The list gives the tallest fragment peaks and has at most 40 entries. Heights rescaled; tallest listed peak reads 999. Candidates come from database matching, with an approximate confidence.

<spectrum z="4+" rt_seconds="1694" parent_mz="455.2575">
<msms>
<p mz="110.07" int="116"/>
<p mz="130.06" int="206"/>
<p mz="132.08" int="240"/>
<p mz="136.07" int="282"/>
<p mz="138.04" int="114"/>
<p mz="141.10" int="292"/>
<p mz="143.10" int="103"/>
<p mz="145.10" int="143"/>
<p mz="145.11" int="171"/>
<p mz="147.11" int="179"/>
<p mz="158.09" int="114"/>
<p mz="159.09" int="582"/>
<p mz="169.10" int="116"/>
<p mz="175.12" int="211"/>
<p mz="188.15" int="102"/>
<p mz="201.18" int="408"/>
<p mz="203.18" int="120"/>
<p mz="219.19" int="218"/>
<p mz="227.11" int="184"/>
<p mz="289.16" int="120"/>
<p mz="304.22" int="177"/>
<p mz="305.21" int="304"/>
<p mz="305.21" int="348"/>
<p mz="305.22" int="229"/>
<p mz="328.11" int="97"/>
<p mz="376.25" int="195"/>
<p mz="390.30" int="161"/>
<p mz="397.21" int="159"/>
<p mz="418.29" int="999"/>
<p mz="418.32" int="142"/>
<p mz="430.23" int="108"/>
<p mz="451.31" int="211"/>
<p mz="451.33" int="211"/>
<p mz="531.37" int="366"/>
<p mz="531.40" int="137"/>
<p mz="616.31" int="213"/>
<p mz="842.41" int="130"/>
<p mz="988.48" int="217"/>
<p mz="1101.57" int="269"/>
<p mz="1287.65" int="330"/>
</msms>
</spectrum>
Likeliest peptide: (itraq8)-LIWLESRPTEGGR (0.99)
PTMs: an iTRAQ 8-plex tag on the N-terminus
Monoisotopic mass: 1817.0102 Da
Precursor error: -5.1 ppm
Backbone bonds with an ion: 8 of 12
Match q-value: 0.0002
Order taken from the database: S6-R7, P8-E10
Ion assignments:
y1	175.12
y3	289.16
y6	616.31
y8²⁺	430.23
y9	988.48
y10	1101.57
y11	1287.65
b1	418.29
b2	531.37
y1-NH3	158.09
y8-NH3	842.41
a1	390.30
W immonium	159.09

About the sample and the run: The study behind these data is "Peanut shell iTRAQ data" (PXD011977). This sample is of Arachis hypogaea origin. Digest: trypsin. The experiment used TripleTOF 5600 as its mass spectrometer.